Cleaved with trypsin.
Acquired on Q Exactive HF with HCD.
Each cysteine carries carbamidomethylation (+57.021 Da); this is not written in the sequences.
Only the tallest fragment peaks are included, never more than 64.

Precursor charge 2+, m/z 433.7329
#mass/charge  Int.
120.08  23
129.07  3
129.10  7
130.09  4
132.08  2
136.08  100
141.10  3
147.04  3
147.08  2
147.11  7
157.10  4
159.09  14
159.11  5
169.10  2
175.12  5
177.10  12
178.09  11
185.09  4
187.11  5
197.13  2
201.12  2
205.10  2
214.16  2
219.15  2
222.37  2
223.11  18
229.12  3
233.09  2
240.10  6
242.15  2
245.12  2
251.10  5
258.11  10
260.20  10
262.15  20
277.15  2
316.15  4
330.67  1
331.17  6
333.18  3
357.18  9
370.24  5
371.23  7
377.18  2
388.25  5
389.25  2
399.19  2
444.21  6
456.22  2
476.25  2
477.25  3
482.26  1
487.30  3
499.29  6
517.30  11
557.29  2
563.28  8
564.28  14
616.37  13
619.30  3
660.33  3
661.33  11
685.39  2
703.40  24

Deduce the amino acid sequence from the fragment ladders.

Neutral mass 865.451 Da (precursor m/z 433.7329, 2+).

y series, C-terminal end first, starting from the mass of water plus a proton (19.018):
y1 147.11: +128.09 = K
y2 260.20: +113.09 = L/I
y3 388.25: +128.05 = Q
y4 517.30: +129.05 = E
y5 616.37: +99.07 = V
y6 703.40: +87.03 = S
Whole peptide (MH+) minus the last y ion: 163.06 = Y

The matched peptide reads YSVEQLK and has a calculated mass of 865.455 Da. The masses do not tell L from I, so that choice is not read from the ladders.

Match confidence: 99%
Peak assignments:
y1	147.11
y2	260.20
y3	388.25
y4	517.30
y5	616.37
y6	703.40
b2	251.10
y1-H2O	129.10
y1-NH3	130.09
y3-H2O	370.24
y3-NH3	371.23
y4-H2O	499.29
y6-H2O	685.39
b2-H2O	233.09
a2	223.11
int. SV-CO	159.11
int. SV-H2O	169.10
int. SV	187.11
int. VE-CO	201.12
int. QL-CO	214.16
int. VE	229.12
int. EQ-H2O	240.10
int. QL	242.15
int. EQ	258.11
int. SVE	316.15
int. VEQ	357.18
int. SVEQ	444.21
immonium Y	136.08
Probable second peptide in the scan: GFPSVDSR, 2+, precursor 432.71. Ions: y1 175.12, b2 205.10, y2 262.15, y3 377.18, y4 476.25, y5 563.28, y6 660.33